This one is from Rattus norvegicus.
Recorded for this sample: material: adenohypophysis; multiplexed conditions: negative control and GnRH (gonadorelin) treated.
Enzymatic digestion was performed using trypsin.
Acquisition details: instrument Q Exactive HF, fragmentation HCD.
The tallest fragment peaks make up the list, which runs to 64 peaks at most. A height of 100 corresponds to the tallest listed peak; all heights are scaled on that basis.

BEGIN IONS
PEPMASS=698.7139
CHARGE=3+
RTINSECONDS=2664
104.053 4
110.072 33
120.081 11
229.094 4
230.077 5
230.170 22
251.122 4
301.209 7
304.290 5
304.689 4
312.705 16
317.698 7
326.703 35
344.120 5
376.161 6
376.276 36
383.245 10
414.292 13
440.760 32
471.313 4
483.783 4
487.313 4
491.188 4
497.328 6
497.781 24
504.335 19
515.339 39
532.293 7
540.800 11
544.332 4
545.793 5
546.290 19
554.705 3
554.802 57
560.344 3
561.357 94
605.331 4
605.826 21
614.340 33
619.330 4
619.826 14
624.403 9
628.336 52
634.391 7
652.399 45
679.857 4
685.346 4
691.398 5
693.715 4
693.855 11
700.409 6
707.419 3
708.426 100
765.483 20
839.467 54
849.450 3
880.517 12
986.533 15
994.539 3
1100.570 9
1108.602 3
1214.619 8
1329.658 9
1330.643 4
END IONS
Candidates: {"[TMT6plex]-AITHLN[Deamidated]NNFMFGQK[TMT6plex]": "high, 99%"}
Mods: a TMT 6/10/11-plex tag on the N-terminus, deamidation on N6 and a TMT 6/10/11-plex tag on K14; Formula: C89[13C]8H150N22[15N]2O25S; Calculated mass: 2093.1134 Da; Precursor error: +3.1 ppm; Explained intensity: 86%; Bonds covered: 13 of 13; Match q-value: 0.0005; Stretches of unproven order: none
Peaks accounted for: y4 (708.426), y3 (561.357), b8 2+ (554.802), y5 (839.467), b9 2+ (628.336), b4 (652.399), b3 (515.339), y1 (376.276), b4 2+ (326.703), imm(H) (110.072), b6 2+ (440.760), b7 2+ (497.781), intact tag (230.170), b5 (765.483), b8-NH3 2+ (546.290), y2 (504.335), y6 (986.533), b9-NH3 2+ (619.826), b2 (414.292), b6 (880.517), imm(F) (120.081), b10 2+ (693.855), b5 2+ (383.245), a4 (624.403), y7 (1100.570), y9 (1329.658), y8 (1214.619), b4-H2O 2+ (317.698), b1 (301.209), b4-H2O (634.391), b3-H2O (497.328), internal NNF (376.161), b8-H2O 2+ (545.793), y4-NH3 (691.398), internal N[Deamidated]N (230.077), internal N[Deamidated]NN (344.120), internal NN (229.094), internal N[Deamidated]NNF (491.188), imm(M) (104.053), b10-NH3 2+ (685.346), y3-NH3 (544.332), b9-H2O 2+ (619.330), y2-NH3 (487.313), b8 (1108.602)